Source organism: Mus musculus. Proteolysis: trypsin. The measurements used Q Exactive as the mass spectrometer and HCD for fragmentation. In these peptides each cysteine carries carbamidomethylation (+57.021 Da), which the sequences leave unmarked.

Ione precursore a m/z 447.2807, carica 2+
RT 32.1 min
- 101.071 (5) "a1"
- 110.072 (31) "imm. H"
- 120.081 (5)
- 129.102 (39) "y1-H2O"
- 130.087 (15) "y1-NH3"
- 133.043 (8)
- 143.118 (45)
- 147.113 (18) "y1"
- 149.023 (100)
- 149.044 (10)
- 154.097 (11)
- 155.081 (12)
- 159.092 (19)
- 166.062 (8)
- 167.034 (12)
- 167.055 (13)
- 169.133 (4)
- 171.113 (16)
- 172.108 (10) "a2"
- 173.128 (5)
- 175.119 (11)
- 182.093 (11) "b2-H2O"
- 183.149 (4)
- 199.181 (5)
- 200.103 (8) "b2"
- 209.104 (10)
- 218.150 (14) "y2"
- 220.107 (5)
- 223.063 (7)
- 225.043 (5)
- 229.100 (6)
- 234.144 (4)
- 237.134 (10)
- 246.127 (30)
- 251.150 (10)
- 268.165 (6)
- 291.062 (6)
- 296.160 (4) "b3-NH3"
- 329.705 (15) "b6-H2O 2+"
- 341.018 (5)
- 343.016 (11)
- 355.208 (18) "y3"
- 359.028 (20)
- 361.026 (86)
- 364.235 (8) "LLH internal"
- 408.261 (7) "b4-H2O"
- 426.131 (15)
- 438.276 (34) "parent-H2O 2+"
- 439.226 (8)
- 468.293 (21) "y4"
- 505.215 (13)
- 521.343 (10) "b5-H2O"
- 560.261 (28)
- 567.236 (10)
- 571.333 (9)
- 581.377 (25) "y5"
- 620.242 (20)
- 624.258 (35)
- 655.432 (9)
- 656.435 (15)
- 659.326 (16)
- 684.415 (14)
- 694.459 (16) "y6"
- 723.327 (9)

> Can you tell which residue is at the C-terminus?
That is lysine (K).

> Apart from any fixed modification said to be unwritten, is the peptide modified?
No, there is none to report.

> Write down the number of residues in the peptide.
Number of residues: 8.

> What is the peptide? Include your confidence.
#1 QAILLHAK, probability 99%

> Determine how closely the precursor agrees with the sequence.
Error -2.9 ppm vs. calculated m/z 447.2820.

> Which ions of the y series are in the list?
y1, y2, y3, y4, y5 and y6.

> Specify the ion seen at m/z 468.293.
For m/z 468.293, the assignment is y4: the last 4 residues (LHAK), charge 1+.